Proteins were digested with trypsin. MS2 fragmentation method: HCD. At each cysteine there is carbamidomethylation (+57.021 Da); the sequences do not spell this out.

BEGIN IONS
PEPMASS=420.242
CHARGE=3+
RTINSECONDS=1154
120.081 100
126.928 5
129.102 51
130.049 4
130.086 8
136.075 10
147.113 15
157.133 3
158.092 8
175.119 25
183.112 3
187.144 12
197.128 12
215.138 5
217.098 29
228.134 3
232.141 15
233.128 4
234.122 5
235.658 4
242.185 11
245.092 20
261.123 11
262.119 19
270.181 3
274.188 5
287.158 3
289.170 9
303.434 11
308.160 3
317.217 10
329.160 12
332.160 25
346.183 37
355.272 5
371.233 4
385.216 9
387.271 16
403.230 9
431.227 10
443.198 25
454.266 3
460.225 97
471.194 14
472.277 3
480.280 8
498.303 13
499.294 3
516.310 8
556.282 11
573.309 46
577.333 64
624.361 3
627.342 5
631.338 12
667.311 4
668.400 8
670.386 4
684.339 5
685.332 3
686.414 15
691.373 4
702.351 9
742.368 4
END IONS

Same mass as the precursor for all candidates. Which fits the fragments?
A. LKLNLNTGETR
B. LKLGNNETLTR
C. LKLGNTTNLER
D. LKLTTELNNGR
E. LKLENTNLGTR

The answer is D. b and y ions with a match: 4 for A, 5 for B, 4 for C, 9 for D and 4 for E.

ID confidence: 0.99
What each peak is: y1-NH3 = 158.09; y1 = 175.12; y2 = 232.14; b2 = 242.19; b5-H2O++ = 270.18; y5++ = 287.16; y3-NH3 = 329.16; y3 = 346.18; b3 = 355.27; y4-NH3 = 443.20; y4 = 460.23; y5-NH3 = 556.28; y5 = 573.31; b6-H2O = 668.40; y6-H2O = 684.34; y6 = 702.35
Another precursor seems to contribute: FNPYAVK, charge 2, m/z 419.73; its peaks: y1 = 147.11; b2 = 262.12; y3 = 317.22; y4 = 480.28; y5 = 577.33; y6 = 691.37